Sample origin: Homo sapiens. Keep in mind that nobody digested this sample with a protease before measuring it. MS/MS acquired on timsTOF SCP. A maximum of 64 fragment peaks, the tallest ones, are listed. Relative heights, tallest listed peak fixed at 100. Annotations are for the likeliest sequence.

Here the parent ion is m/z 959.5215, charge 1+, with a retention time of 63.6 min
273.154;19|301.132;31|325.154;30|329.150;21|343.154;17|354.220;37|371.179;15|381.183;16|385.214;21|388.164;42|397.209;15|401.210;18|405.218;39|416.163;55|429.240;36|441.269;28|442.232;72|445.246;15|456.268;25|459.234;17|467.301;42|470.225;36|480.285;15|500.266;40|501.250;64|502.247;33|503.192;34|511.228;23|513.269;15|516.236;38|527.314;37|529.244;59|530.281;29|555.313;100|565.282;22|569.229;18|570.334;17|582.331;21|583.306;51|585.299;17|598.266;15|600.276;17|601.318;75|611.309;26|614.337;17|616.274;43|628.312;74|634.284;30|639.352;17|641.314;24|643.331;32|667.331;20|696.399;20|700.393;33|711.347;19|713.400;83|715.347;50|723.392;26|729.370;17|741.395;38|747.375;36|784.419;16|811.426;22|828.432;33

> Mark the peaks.
405.218 is y3 +WSL, 634.284 is y6 +DGG, 747.375 is y7 +I, 441.269 is b4, 555.313 is b6 +GG, 741.395 is b7 +W, 828.432 is b8 +S, 501.250 is y5-H2O, 616.274 is y6-H2O, 729.370 is y7-H2O, 480.285 is b5-H2O, 723.392 is b7-H2O, 527.314 is a6, 713.400 is a7, 301.132 is int. GGW, 388.164 is int. GGWS, 416.163 is int. DGGW, 502.247 is y5-H2O iso1

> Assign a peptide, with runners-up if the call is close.
#1 VIIDGGWSL: almost certain